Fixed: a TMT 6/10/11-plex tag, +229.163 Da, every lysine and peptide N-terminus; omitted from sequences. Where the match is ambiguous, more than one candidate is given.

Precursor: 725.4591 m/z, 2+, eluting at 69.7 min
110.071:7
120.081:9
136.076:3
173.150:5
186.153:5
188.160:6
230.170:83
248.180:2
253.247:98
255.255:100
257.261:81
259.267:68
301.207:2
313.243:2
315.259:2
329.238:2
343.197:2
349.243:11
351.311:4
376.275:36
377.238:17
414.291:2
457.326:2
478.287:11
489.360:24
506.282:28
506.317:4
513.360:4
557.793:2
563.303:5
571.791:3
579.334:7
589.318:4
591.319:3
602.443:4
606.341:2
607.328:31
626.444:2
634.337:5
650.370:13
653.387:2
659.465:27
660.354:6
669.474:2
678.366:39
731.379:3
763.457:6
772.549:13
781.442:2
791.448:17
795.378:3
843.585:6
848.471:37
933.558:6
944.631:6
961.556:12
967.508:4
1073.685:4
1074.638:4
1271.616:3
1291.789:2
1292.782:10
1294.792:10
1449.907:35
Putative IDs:
- FETAIGILK - 99%
Molecular formula: C63[13C]8H118N12[15N]2O17; Calculated mass: 1448.9008 Da; Error: +1.9 ppm; Intensity explained: 52%; Bond coverage: 8 of 8; Source protein: ATP synthase 24 kDa subunit, mitochondrial (KIW84_071369, A0A9D4VI41); Protein positions: 145-153; Precursor neutral mass: 1448.904 Da
Explained peaks: 120.081 is immonium F, 230.170 is tag ion, 343.197 is int TAIG, 349.243 is a1, 376.275 is y1, 377.238 is b1, 478.287 is a2, 489.360 is y2, 506.282 is b2, 579.334 is a3, 589.318 is b3-H2O, 602.443 is y3, 607.328 is b3, 650.370 is a4, 659.465 is y4, 660.354 is b4-H2O, 678.366 is b4, 763.457 is a5, 772.549 is y5, 791.448 is b5, 843.585 is y6, 848.471 is b6, 933.558 is a7, 944.631 is y7, 961.556 is b7, 1073.685 is y8, 1074.638 is b8, 1449.907 is parent

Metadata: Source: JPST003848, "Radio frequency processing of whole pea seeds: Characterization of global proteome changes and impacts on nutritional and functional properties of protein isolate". Sample: Lathyrus oleraceus subsp. oleraceus. Recorded for this sample: material: seed protein isolate. The peptides come from proteins digested with trypsin. The peptides were measured on Q Exactive.